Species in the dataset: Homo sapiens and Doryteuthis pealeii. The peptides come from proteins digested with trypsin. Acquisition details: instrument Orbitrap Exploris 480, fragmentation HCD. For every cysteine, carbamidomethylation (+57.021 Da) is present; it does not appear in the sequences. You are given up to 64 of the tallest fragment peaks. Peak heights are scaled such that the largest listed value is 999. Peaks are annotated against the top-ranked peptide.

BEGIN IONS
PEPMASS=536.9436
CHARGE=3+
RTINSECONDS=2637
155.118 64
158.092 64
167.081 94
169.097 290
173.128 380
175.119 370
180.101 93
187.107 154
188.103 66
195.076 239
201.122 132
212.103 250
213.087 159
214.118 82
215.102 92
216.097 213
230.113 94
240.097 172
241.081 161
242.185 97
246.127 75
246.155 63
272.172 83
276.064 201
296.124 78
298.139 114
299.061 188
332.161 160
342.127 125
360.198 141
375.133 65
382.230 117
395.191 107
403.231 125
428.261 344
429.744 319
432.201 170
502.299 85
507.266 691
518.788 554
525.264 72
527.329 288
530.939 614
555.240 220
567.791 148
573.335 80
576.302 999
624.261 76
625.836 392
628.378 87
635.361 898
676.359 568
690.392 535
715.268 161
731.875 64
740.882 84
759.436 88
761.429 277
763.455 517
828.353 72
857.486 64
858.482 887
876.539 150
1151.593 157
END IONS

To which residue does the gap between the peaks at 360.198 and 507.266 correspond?
The spacing comes out at 147.068. That corresponds to phenylalanine (F), residue mass 147.068.

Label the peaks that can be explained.
ion	m/z
y1	175.119
y2	246.155
y3	360.198
y4	507.266
y5	635.361
y6	763.455
y6++	382.230
y7	876.539
y8++	518.788
y9	1151.593
y9++	576.302
y10++	625.836
y11++	676.359
y12++	740.882
y1-NH3	158.092
y9-NH3++	567.791
y12-H2O++	731.875
b2-H2O	240.097
b2-NH3	241.081
b3-NH3	342.127
b5-H2O	555.240
b6-H2O	715.268
b7-H2O	828.353
a2	230.113
parent-H2O+++	530.939
int. TV-CO	173.128
int. VD-CO	187.107
int. TV	201.122
int. VD	215.102
int. LK	242.185
int. DC	276.064
int. VDC	375.133

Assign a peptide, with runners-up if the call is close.
1. QETVDCLKKFNAR	99%

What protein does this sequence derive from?
Calcium/calmodulin-dependent protein kinase type II subunit delta (CAMK2D, Q13557, Homo sapiens), residues 285 to 297; number of other genes with the same peptide: 1.

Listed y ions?
y1, y2, y3, y4, y5, y6, y7, y8, y9, y10, y11 and y12.

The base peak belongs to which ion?
The ion at m/z 576.302 is y9++, corresponding to the last 9 residues (DCLKKFNAR), charge 2+.

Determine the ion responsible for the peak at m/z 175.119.
The ion y1 gives the peak at m/z 175.119; it corresponds to the last residue (R), charge 1+.